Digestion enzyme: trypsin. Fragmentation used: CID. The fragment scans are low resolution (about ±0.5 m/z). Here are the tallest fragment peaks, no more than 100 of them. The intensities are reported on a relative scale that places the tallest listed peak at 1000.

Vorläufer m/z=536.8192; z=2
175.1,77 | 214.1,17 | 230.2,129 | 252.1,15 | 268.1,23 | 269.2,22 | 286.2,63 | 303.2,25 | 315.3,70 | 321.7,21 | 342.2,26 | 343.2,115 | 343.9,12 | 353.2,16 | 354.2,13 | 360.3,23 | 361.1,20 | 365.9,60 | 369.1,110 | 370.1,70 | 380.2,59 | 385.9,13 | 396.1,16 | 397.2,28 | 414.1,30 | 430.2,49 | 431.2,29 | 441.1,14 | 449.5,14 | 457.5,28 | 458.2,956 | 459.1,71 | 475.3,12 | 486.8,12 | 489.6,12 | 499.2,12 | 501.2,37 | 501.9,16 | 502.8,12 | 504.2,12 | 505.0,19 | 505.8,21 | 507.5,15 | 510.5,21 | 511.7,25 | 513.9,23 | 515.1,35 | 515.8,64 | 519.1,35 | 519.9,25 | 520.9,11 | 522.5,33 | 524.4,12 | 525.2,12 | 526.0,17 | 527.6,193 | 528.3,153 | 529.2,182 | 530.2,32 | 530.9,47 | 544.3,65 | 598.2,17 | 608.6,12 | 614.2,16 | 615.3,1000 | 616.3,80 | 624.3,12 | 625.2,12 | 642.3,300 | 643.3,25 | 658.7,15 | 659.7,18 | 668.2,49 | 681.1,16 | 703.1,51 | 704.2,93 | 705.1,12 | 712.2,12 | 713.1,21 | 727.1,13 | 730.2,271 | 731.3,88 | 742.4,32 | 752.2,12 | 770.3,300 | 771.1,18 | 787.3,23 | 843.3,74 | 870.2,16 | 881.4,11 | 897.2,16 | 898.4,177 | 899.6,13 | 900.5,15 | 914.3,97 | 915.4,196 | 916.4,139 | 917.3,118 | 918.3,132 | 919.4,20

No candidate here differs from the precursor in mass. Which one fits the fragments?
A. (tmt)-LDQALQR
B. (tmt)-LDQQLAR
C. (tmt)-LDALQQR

Answer: C
How many b and y ions does each candidate match? 9 for A, 7 for B and 13 for C.

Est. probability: 99%
Marked peaks:
175.1 → y1+
286.2 → y2-NH3+
303.2 → y2+
315.3 → a1+
343.2 → b1+
414.1 → y3-NH3+
430.2 → a2+
431.2 → y3+
458.2 → b2+
459.1 → b2+ M+1
501.2 → a3+
527.6 → p-H2O++
529.2 → b3+
530.2 → b3+ M+1
544.3 → y4+
615.3 → y5+
616.3 → y5+ M+1
642.3 → b4+
643.3 → b4+ M+1
730.2 → y6+
731.3 → y6+ M+1
742.4 → a5+
770.3 → b5+
771.1 → b5+ M+1
898.4 → b6+